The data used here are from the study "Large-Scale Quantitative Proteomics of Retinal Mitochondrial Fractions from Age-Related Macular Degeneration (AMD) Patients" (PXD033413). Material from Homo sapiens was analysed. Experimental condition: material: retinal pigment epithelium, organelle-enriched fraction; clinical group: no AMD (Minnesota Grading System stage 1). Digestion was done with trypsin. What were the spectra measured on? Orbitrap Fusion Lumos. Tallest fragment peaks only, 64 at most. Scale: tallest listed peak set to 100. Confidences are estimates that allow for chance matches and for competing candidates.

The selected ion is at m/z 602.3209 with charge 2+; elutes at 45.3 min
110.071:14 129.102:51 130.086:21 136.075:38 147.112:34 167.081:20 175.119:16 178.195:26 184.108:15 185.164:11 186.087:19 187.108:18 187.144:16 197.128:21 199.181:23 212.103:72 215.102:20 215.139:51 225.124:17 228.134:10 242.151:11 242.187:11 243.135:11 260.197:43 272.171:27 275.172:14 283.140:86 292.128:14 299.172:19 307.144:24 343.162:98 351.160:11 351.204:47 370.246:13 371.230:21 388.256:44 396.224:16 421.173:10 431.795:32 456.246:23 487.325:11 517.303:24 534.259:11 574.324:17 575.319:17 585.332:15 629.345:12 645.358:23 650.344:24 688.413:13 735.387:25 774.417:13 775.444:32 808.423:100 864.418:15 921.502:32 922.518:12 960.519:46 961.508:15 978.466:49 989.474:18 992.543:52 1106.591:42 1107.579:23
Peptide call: PNAIYQELQK (99%)
Mods: none | Chemical formula: C54H86N14O17 | Calculated monoisotopic mass: 1202.6295 Da | Precursor mass error: -1.9 ppm | Protein: Long-chain fatty acid transport protein 1 (SLC27A1, Q6PCB7) | Location: 565-574 | Taxon: Homo sapiens | Termini: one end was not made by the enzyme | Order taken from the database: none
Peak assignments: 129.102 [y1-H2O] | 130.086 [y1-NH3] | 136.075 [imm. Y] | 147.112 [y1] | 184.108 [a2] | 212.103 [b2] | 275.172 [y2] | 283.140 [b3] | 299.172 [internal-NAI] | 370.246 [y3-H2O] | 371.230 [y3-NH3] | 388.256 [y3] | 396.224 [b4] | 421.173 [internal-YQE] | 517.303 [y4] | 534.259 [internal-IYQE] | 645.358 [y5] | 808.423 [y6] | 921.502 [y7] | 992.543 [y8] | 1106.591 [y9]